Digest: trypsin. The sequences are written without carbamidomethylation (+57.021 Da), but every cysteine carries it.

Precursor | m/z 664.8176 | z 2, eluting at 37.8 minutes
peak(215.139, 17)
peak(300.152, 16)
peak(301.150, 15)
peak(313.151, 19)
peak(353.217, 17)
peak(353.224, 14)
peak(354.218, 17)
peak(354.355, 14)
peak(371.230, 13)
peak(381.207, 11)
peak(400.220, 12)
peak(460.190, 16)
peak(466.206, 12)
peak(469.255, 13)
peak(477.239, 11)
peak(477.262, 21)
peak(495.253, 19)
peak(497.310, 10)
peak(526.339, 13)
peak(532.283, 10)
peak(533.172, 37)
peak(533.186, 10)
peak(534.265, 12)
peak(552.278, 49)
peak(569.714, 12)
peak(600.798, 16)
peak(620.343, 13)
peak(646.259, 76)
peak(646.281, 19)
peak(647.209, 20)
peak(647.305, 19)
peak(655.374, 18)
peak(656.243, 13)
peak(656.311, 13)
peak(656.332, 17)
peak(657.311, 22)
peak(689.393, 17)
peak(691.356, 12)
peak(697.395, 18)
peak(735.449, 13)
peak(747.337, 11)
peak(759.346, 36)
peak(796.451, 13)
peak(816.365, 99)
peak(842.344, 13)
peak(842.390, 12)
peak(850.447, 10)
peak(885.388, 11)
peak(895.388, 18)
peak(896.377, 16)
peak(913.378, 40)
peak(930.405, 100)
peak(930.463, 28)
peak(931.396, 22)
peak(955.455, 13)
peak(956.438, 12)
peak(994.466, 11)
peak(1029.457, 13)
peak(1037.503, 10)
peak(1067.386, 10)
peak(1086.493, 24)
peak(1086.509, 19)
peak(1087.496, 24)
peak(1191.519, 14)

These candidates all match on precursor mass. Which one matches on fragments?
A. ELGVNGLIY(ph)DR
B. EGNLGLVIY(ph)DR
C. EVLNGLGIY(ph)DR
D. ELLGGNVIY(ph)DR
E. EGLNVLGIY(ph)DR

A
Matched fragment ions of the b and y series: 9 for A, 3 for B, 4 for C, 4 for D and 6 for E.

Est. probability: 0.99
Annotated peaks:
mz,ion
215.139,a_2
300.152,b_3
381.207,b_4-H2O
495.253,b_5-H2O
533.172,y_3
552.278,b_6-H2O
646.259,y_4
656.311,parent-NH3 2+
759.346,y_5
796.451,b_8
816.365,y_6
913.378,y_7-NH3
930.405,y_7
1029.457,y_8
1086.493,y_9
1087.496,y_9 13C